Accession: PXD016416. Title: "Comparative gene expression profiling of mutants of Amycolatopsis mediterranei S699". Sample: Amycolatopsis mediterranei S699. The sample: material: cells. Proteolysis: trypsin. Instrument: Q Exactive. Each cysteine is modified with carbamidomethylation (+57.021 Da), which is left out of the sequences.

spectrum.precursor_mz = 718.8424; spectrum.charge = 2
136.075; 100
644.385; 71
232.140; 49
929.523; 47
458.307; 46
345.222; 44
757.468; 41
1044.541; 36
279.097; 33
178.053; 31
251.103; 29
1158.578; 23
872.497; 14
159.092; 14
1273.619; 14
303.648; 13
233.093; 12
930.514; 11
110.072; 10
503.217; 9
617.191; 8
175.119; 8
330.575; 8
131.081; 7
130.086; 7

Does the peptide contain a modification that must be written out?
None to report.

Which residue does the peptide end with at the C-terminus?
Arginine, written R.

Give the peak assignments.
175.119 y1 +R, 232.140 y2 +G, 345.222 y3 +L, 458.307 y4 +L, 644.385 y5 +W, 757.468 y6 +I, 872.497 y7 +D, 929.523 y8 +G, 1044.541 y9 +D, 1158.578 y10 +N, 1273.619 y11 +D, 279.097 b2 +YD, 251.103 a2, 136.075 imm Y, 159.092 imm W

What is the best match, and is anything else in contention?
YDNDGDIWLLGR, near certain, 99%

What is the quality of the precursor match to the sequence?
The expected m/z is 718.8439, making the error -2.0 ppm.